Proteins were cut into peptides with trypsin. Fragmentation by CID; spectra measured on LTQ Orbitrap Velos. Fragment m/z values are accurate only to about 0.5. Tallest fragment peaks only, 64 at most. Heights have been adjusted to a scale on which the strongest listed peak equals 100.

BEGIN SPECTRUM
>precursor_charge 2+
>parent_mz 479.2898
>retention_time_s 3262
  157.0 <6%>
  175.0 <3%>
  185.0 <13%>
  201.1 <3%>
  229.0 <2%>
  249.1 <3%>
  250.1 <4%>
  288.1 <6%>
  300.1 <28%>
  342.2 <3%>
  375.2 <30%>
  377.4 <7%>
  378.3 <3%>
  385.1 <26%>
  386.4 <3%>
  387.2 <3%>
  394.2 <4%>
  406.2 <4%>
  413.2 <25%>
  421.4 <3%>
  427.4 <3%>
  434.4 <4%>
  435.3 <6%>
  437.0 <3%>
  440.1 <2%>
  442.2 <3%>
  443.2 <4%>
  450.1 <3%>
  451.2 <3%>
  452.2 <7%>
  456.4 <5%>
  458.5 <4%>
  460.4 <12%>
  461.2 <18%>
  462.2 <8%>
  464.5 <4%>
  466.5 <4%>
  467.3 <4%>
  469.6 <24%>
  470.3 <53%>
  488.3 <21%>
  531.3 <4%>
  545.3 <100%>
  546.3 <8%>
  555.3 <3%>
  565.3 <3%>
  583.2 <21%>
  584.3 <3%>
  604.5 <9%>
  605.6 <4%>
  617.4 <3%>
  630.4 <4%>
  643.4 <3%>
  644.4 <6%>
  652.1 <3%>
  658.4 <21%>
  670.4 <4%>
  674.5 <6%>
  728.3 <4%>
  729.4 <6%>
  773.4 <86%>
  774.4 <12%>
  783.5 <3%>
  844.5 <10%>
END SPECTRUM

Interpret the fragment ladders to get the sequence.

For precursor m/z 479.2898 and charge 2+: neutral mass 956.565 Da.

y ladder, starting at 19.018 for water plus a proton, read from the C-terminus:
y1 175.0: +156.0 = R
y2 288.1: +113.1 = L/I
y3 375.2: +87.1 = S
y4 488.3: +113.1 = L/I
y5 545.3: +57.0 = G
y6 658.4: +113.1 = L/I
y7 773.4: +115.0 = D
y8 844.5: +71.1 = A
Subtracting the last y ion from MH+: 113.1 = L/I

b series | from N-terminus | start H+ (1.007):
b2 185.0: +184.0 = maybe A + L/I, or P + S; order not shown
b3 300.1: +115.1 = D
b4 413.2: +113.1 = L/I
b6 583.2: +170.0 = maybe A + V, or G + L/I; order not shown
b7 670.4: +87.2 = S
b8 783.5: +113.1 = L/I
MH+ minus water minus the last b ion: 156.1 = R

The match is the peptide LADLGLSLR. Its calculated mass is 956.565 Da. The steps do not tell L from I, so the letters chosen there are not shown by the ladders.

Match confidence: 99%
Annotation: 175.0 y1; 185.0 b2; 288.1 y2; 300.1 b3; 375.2 y3; 413.2 b4; 442.2 a5; 452.2 b5-H2O; 488.3 y4; 545.3 y5; 546.3 y5 isotope; 555.3 a6; 565.3 b6-H2O; 583.2 b6; 584.3 b6 isotope; 658.4 y6; 670.4 b7; 773.4 y7; 774.4 y7 isotope; 783.5 b8; 844.5 y8